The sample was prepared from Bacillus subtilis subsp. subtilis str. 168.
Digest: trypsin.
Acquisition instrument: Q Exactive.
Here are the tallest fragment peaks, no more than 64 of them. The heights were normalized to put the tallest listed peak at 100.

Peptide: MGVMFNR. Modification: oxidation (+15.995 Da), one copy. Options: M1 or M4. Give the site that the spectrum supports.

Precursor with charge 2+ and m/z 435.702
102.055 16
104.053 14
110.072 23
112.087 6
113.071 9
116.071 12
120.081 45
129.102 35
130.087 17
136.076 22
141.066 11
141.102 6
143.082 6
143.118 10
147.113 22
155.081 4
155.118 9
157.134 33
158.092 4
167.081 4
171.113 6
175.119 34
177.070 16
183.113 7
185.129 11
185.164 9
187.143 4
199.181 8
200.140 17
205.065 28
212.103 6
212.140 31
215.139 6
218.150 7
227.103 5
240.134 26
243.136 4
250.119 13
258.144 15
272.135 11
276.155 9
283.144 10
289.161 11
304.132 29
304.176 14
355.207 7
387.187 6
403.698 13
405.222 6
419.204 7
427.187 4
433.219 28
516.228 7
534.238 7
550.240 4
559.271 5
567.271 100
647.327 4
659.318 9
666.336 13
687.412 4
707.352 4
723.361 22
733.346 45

M(+15.99)GVMFNR, modified at M1. ion(s): b2 at 205.065, b3 at 304.132 and y4 at 567.271 | fits: M1 | does not fit: M4.

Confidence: almost certain
Labelled peaks:
- y1, 175.119
- y2, 289.161
- y4, 567.271
- y5, 666.336
- y6, 723.361
- b2, 205.065
- b3, 304.132
- y1-NH3, 158.092
- y2-NH3, 272.135
- y3-NH3, 419.204
- y4-NH3, 550.240
- b2-CH4SO, 141.066
- b3-CH4SO, 240.134
- a2, 177.070
- precursor-NH3²⁺, 427.187
- Imm-M, 104.053
- Imm-R-NH3, 112.087
- Imm-F, 120.081